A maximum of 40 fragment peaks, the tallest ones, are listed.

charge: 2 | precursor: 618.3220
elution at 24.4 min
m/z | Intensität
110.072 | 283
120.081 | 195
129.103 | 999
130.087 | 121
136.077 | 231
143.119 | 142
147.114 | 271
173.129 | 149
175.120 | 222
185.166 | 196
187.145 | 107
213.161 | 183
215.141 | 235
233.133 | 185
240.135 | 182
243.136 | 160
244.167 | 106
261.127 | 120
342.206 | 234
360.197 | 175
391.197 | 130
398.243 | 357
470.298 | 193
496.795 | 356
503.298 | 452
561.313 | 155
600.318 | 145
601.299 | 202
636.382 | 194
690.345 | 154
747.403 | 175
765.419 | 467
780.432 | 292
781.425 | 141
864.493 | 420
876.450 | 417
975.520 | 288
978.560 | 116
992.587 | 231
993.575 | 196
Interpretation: M[Oxidation]LVSVIADSER [near certain]
PTMs: oxidation on M1
Precursor mass error: +5.4 ppm
Share of listed intensity explained: 18%
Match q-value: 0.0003
Protein: Dynamin family protein (C3Y92_19490, A0A4P6HRD0)
Protein positions: 452-462
Precursor neutral mass: 1234.629 Da
Residues the ladder does not order: M1-L2, S4-V5, I6-D8, S9-E10
Fragment ions: 876.45 y8, 975.52 y9, 175.12 y1, 233.13 a2, 360.20 b3, 690.35 y6, 391.20 y3, 261.13 b2

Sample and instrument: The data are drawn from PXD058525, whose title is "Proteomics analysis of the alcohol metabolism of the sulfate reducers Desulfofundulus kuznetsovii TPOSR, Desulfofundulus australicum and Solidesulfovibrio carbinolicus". The sample: material: cells; genotype: wild type; treatment: electron donor: methanol; dose: 20 mM; medium: sulfate basal medium with cobalt and vitamin B12; time: mid-exponential phase. The peptides come from proteins digested with trypsin. Peptides were fragmented with HCD and the spectra were recorded on Orbitrap Exploris 480.